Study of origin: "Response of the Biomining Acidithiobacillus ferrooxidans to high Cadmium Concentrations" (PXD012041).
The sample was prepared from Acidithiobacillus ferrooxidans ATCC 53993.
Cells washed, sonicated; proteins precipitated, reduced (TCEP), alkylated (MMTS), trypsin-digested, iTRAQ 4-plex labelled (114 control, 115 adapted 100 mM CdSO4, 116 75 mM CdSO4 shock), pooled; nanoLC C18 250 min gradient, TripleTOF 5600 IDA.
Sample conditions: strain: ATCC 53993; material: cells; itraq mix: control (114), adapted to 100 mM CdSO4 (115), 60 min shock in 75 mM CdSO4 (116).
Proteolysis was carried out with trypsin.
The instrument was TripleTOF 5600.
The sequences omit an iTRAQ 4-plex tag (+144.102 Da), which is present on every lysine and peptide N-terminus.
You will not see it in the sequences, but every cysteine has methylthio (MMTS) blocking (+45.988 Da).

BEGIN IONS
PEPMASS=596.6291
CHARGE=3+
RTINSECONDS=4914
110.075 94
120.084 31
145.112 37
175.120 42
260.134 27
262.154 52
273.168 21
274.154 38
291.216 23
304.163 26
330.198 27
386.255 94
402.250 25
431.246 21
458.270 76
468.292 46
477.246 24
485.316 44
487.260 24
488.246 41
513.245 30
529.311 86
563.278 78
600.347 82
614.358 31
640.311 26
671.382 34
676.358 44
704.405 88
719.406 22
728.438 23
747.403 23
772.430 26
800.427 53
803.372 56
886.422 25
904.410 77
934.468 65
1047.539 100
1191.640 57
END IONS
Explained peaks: 175.120 y_1+ | 477.246 y_4+ | 640.311 y_5+ | 803.372 y_6+ | 904.410 y_7+ | 274.154 b_1+ | 458.270 b_3+ | 529.311 b_4+ | 600.347 b_5+ | 747.403 b_6+ | 886.422 y_7-H2O+ | 120.084 F immonium
Call: ELAAAFHTYYNSTR, probability 99%
Molecular formula: C78[13C]3H118N21[15N]O24; Calculated monoisotopic mass: 1786.8760 Da; Precursor mass error: -5.9 ppm; Explained intensity: 32%; Cleavages seen: 10 of 13; From protein: Arginine--tRNA ligase (argS, B5EL87); Organism: Acidithiobacillus ferrooxidans; Measured neutral mass: 1786.865 Da; Residues whose order the peaks leave open: L2-A3, N11-T13